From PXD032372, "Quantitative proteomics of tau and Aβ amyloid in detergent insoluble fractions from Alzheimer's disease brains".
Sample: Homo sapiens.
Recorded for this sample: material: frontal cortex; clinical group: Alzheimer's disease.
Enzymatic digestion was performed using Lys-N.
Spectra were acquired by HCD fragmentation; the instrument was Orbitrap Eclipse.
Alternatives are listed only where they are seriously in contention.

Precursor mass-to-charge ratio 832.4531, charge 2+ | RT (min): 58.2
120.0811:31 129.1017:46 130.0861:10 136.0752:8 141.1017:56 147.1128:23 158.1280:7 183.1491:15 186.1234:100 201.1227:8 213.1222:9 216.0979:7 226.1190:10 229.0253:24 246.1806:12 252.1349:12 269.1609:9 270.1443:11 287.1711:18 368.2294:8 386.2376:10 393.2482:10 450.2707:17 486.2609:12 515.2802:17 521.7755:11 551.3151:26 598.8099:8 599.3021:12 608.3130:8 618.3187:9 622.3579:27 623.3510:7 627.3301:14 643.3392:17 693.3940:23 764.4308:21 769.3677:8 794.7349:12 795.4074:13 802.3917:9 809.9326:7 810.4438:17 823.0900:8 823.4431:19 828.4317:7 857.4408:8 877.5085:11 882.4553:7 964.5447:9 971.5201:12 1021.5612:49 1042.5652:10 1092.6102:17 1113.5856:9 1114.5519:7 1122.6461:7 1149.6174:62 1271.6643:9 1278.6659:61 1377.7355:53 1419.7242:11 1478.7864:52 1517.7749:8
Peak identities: 120.08 Imm-F; 129.10 y1-18; 130.09 y1-17; 147.11 y1; 158.13 a1; 186.12 b1; 201.12 internal TV; 216.10 internal AGS; 246.18 y2; 269.16 b2-18; 270.14 b2-17; 287.17 b2; 368.23 b3-18; 386.24 b3; 393.25 y3; 450.27 y4; 486.26 b10^2; 515.28 b4; 521.78 b11^2; 551.32 y5; 598.81 b13-18^2; 599.30 b13-17^2; 622.36 y6; 627.33 b14-18^2; 643.34 b6; 693.39 y7; 764.43 y8; 823.44 precursor-18^2; 877.51 y9; 882.46 b9-18; 964.54 y10; 971.52 b10; 1021.56 y11; 1042.57 b11; 1092.61 y12; 1113.59 b12; 1149.62 y13; 1271.66 b14; 1278.67 y14; 1377.74 y15; 1478.79 y16; 1517.77 b16
Top candidate: [+57.0215]-KTVEGAGSIAAATGFVK
Confidence: fair, 75%
Other candidates: K[+57.0215]TVEGAGSIAAATGFVK (speculative, 10%)
From protein: Alpha-synuclein (SNCA, P37840)
Protein's organism: Homo sapiens
Observed mass: 1662.892 Da